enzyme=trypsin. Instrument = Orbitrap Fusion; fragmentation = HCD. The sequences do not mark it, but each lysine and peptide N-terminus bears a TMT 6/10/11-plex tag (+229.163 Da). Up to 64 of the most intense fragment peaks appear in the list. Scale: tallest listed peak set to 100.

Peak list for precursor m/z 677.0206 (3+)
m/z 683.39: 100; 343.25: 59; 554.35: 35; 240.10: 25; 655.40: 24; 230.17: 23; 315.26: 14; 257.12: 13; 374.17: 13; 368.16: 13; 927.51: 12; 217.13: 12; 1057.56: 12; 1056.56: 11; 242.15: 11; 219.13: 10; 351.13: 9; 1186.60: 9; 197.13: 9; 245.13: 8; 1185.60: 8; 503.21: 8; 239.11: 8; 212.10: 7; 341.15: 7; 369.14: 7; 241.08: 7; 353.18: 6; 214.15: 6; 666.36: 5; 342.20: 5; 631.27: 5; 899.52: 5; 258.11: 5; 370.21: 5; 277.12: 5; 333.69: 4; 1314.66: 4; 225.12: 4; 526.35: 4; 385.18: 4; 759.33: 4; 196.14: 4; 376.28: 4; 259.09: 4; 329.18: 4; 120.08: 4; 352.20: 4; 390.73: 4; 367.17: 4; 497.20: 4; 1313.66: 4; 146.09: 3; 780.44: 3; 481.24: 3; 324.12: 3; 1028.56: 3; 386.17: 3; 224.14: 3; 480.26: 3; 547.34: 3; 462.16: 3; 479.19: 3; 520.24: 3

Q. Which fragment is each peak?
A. {"120.08": "imm(F)", "212.10": "internal PN", "214.15": "internal QL-CO", "217.13": "internal PF-CO", "219.13": "y2", "230.17": "tag ion", "240.10": "internal EQ-H2O", "241.08": "internal EE-H2O", "242.15": "internal QL", "245.13": "internal PF", "257.12": "internal QQ", "258.11": "internal EQ", "259.09": "internal EE", "277.12": "internal FE", "315.26": "a1", "329.18": "y3-H2O", "341.15": "internal PNE", "343.25": "b1", "368.16": "internal EQQ-H2O", "370.21": "internal QQL", "374.17": "internal EPF", "385.18": "internal QQQ", "386.17": "internal EQQ", "503.21": "internal EPFE", "526.35": "a3", "554.35": "b3", "631.27": "internal PFEEQ", "655.40": "a4", "666.36": "b4-NH3", "683.39": "b4", "759.33": "internal PFEEQQ", "780.44": "b5", "899.52": "a6", "927.51": "b6", "1028.56": "a7", "1056.56": "b7", "1057.56": "b7 isotope", "1185.60": "b8", "1186.60": "b8 isotope", "1313.66": "b9", "1314.66": "b9 isotope"}

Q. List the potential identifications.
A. LPNEPFEEQQQLQLS (confidence 99%)

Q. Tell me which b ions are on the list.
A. b1, b3, b4, b5, b6, b7, b8 and b9.